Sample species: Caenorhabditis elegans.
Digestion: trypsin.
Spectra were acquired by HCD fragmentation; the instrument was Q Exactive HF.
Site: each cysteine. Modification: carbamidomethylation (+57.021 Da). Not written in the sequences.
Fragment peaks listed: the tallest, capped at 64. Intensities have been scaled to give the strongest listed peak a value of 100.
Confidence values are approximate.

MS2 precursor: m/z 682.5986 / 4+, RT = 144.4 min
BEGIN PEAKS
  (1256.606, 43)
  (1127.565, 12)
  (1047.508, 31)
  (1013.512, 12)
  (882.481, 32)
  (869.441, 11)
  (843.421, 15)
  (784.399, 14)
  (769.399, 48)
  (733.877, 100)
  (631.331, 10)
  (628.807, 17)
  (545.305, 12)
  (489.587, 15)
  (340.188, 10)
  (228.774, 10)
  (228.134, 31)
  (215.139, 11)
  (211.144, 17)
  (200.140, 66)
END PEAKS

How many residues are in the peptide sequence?
It has 24 residues.

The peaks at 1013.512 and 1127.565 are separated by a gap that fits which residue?
They sit 114.053 apart, and that matches asparagine (N) (residue mass 114.043).

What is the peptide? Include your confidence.
NIDKTAAEFGLTPIENMLSHQLER
Posterior probability: 0.99

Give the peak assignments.
y12^2 733.877, a2 200.140, y6 769.399, y10 1256.606, y7 882.481, b2 228.134, b10 1047.508, int(PI) 211.144, y10^2 628.807, b8 843.421, y12^3 489.587, y13^2 784.399, y9 1127.565, y8 1013.512, y4 545.305, int(LT) 215.139, int(PIE) 340.188, b12^2 631.331

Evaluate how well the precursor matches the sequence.
With a calculated m/z of 682.5997, the error comes to -1.6 ppm.

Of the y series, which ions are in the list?
y4, y6, y7, y8, y9, y10, y12 and y13.

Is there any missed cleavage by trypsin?
Missed cleavage count: 1; located after K4.

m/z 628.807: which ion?
mz=628.807; ion=y10^2; description=the last 10 residues (ENMLSHQLER), charge 2+